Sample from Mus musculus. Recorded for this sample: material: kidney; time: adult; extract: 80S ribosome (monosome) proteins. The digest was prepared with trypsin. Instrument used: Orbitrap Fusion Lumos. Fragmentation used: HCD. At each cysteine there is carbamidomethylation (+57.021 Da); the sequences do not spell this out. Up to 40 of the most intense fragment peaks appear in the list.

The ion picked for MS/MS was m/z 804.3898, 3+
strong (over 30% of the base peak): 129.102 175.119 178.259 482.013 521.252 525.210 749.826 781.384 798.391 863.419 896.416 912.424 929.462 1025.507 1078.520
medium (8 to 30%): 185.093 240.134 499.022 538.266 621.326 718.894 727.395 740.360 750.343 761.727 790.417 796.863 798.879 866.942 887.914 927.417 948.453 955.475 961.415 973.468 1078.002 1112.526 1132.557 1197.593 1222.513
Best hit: EKEEYHLADLASLMDKAYER
ID confidence: highly likely
PTMs: none
Molecular formula: C105H163N27O36S
Monoisotopic mass: 2410.1475 Da
Mass error: +0.0 ppm
Cleavages seen: 8 of 19
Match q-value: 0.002
Source protein: Small ribosomal subunit protein mS27 (Mrps27, Q8BK72)
Position in protein: 44-63
Protein's organism: Mus musculus
Order not fixed by the main ion series: E1-E4, H6-A11, D15-K16, A17-E19
Matched peaks:
prec-H2O+++	798.391
y(7)	912.424
y(6)	781.384
y(8)	1025.507
y(1)	175.119
b(2)-H2O	240.134
y(9)	1112.526
y(19)-H2O++	1132.557
y(16)++	948.453
y(4)	538.266
y(15)++	866.942
b(3)-H2O++	185.093